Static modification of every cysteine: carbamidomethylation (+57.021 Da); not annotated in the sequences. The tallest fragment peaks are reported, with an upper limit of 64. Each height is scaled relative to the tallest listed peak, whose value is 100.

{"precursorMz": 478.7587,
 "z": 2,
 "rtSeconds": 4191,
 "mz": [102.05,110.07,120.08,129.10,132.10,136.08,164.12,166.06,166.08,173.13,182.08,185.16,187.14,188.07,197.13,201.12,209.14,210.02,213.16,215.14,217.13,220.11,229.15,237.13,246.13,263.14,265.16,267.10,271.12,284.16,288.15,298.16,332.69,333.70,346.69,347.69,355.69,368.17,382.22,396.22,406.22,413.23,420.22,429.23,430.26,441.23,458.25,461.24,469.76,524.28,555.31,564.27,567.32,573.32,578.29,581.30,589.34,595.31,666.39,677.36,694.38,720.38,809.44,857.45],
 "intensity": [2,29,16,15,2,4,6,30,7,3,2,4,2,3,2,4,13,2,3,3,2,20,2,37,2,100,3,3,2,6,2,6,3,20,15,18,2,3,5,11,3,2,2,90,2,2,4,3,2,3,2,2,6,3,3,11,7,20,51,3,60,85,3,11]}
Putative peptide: VHMRGLPF - almost certain, 99%
Modified residues: none | Elemental formula: C44H69N13O9S | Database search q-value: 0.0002 | Order not fixed by the main ion series: none
Fragment annotation:
166.08 → y1
263.14 → y2
589.34 → y5
720.38 → y6
857.45 → y7
429.23 → y7(2+)
237.13 → b2
368.17 → b3
524.28 → b4
581.30 → b5
694.38 → b6
347.69 → b6(2+)
396.22 → b7(2+)
564.27 → b5-17
677.36 → b6-17
209.14 → a2
666.39 → a6
469.76 → precursor-18(2+)
288.15 → internal MR
458.25 → internal MRGL
110.07 → Imm-H
120.08 → Imm-F

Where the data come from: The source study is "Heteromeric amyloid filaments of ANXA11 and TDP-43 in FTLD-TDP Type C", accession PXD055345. Sample source (organism): Homo sapiens. The sample: material: prefrontal cortex, sarkosyl-insoluble filament extract; clinical group: FTLD-TDP type C; extract: sarkosyl-insoluble, chymotrypsin digest; fraction: 4. Protease: chymotrypsin. Fragmentation: HCD; instrument: Q Exactive Plus.